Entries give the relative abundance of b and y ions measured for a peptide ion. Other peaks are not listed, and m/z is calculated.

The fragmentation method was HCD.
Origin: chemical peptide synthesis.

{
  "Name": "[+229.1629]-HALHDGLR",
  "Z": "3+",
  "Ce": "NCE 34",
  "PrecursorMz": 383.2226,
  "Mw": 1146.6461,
  "masses": [175.119,184.118,219.637,299.159,345.224,367.229,402.222,438.266,460.251,551.350,597.310,710.394,781.432],
  "heights": [30,14,7,54,81,62,9,100,58,51,29,4,12],
  "ion": ["y1","b1^2","b2^2","y5^2","y3","b1","b5^2","b2","y4","b3","y5","y6","y7"]
}

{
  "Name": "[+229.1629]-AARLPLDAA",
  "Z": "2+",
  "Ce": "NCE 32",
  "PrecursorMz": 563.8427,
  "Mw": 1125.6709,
  "masses": [161.092,301.207,321.218,426.287,483.800,486.256,519.319],
  "heights": [2,1,2,3,100,2,8],
  "ion": ["y2","b1","b4^2","b6^2","b7^2","y5","b8^2"]
}

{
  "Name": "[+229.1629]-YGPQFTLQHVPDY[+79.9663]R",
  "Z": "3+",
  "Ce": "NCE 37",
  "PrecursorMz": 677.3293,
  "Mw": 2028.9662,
  "masses": [175.119,393.234,418.149,433.681,450.255,533.176,630.228,651.346,675.366,729.297,822.435,866.356,923.482,1036.567,1107.498,1164.625],
  "heights": [38,10,97,3,26,5,100,15,52,28,23,26,26,20,4,26],
  "ion": ["y1","b1","y2","y6^2","b2","y3","y4","b9^2","b4","y5","b5","y6","b6","b7","y8","b8"]
}

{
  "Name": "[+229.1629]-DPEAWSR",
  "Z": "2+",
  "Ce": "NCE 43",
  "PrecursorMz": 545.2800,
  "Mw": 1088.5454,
  "masses": [175.119,262.151,345.197,442.250,448.230,519.267,571.292,642.330,648.310,745.363,828.409,915.441],
  "heights": [25,5,55,4,3,22,28,32,2,100,4,2],
  "ion": ["y1","y2","b1","b2","y3","y4","b3","b4","y5","y6","b5","b6"]
}

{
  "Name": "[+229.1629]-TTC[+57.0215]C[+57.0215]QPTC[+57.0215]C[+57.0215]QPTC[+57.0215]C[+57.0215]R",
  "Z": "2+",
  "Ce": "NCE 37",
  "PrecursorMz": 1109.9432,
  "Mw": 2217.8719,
  "masses": [175.119,331.218,335.150,432.266,495.180,592.296,596.228,693.281,752.327,821.339,880.385,981.370,1078.486,1141.401,1238.516,1242.448,1339.501,1398.547,1467.560,1526.606,1627.590,1787.621],
  "heights": [16,31,6,12,9,19,5,45,32,14,87,16,18,13,11,10,100,11,15,20,7,13],
  "ion": ["y1","b1","y2","b2","y3","b3","y4","y5","b4","y6","b5","y7","b7","y8","b8","y9","y10","b9","y11","b10","y12","y13"]
}

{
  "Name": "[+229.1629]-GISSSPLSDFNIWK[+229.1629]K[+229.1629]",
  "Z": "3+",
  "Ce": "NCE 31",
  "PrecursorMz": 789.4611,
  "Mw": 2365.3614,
  "masses": [287.192,367.270,376.276,400.276,460.310,487.308,516.852,573.874,647.408,661.372,704.921,733.534,748.437,853.506,871.509,897.022,919.613,940.538,958.541,984.054,996.054,1032.697,1040.596,1073.568,1146.740,1220.636,1293.808,1334.679,1408.835,1447.763],
  "heights": [12,7,33,19,21,12,17,12,100,40,5,21,12,26,14,7,40,10,10,24,17,10,5,64,7,5,5,14,2,7],
  "ion": ["b1","y2^2","y1","b2","y3^2","b3","y4^2","y5^2","y6^2","b5","y7^2","y2","y8^2","y10^2","b7","y11^2","y3","y12^2","b8","y13^2","b14^2","y4","y14^2","b9","y5","b10","y6","b11","y7","b12"]
}

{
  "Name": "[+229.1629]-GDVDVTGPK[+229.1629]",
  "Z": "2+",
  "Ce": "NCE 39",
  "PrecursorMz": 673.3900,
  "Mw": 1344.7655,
  "masses": [287.192,316.202,376.276,402.219,473.328,501.287,530.350,616.314,631.398,715.382,730.466,816.430,845.493,873.452,944.561,970.504,1059.588],
  "heights": [11,5,17,83,36,13,45,100,32,21,25,15,9,11,7,1,1],
  "ion": ["b1","y4^2","y1","b2","y2","b3","y3","b4","y4","b5","y5","b6","y6","b7","y7","b8","y8"]
}

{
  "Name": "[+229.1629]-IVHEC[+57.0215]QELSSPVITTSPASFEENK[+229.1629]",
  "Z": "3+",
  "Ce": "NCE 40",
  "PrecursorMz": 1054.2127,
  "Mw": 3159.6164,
  "masses": [290.194,343.254,354.716,376.276,434.731,442.323,490.319,498.760,563.282,575.801,579.382,619.361,619.824,663.340,706.856,708.424,748.404,804.916,868.455,895.472,982.504,996.513,1053.541,1054.548,1125.556,1133.583,1150.594,1237.626,1238.640,1325.672,1338.674,1412.704,1439.722,1552.806],
  "heights": [16,39,21,40,33,54,32,49,100,2,45,31,27,7,3,51,23,2,18,13,23,16,8,47,33,7,38,13,22,5,6,4,6,3],
  "ion": ["b3^2","b1","b4^2","y1","b5^2","b2","y2","b6^2","b7^2","y8^2","b3","y3","b8^2","b9^2","b10^2","b4","y4","b12^2","b5","y5","y6","b6","y7","b17^2","b7","b19^2","y8","y9","b8","b9","y10","b10","y11","y12"]
}

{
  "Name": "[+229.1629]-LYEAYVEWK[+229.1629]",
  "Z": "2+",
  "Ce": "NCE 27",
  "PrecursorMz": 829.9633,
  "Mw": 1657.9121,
  "masses": [343.254,376.276,506.318,562.355,635.360,691.398,706.397,790.466,869.461,953.529,968.529,1024.567,1097.572,1153.609,1283.651,1316.672],
  "heights": [94,64,50,100,93,74,52,59,64,40,60,57,78,27,16,57],
  "ion": ["b1","y1","b2","y2","b3","y3","b4","y4","b5","y5","b6","y6","b7","y7","b8","y8"]
}

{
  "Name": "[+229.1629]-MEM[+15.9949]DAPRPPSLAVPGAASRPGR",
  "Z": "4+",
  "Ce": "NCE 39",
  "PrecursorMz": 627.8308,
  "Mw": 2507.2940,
  "masses": [175.119,286.667,322.185,329.193,357.704,361.211,434.741,445.921,478.272,484.275,490.253,519.794,530.306,538.757,562.657,572.326,576.336,586.336,619.852,624.678,643.363,668.378,679.326,714.401,716.905,727.377,735.868,752.316,771.386,820.921,823.353,843.482,868.475,967.543],
  "heights": [8,2,2,14,3,6,83,3,14,9,8,5,2,8,11,5,3,100,5,5,6,15,9,3,37,2,11,17,23,6,5,2,38,3],
  "ion": ["y1","y5^2","y6^2","y3","y7^2","b1","y9^2","y14^3","y15^3","y10^2","b2","y11^2","y16^3","b7^2","y17^3","y5","y12^2","y18^3","y13^2","y19^3","y6","y14^2","b10^2","y7","y15^2","b19^3","b11^2","b4","b12^2","b13^2","b5","y17^2","y9","y10"]
}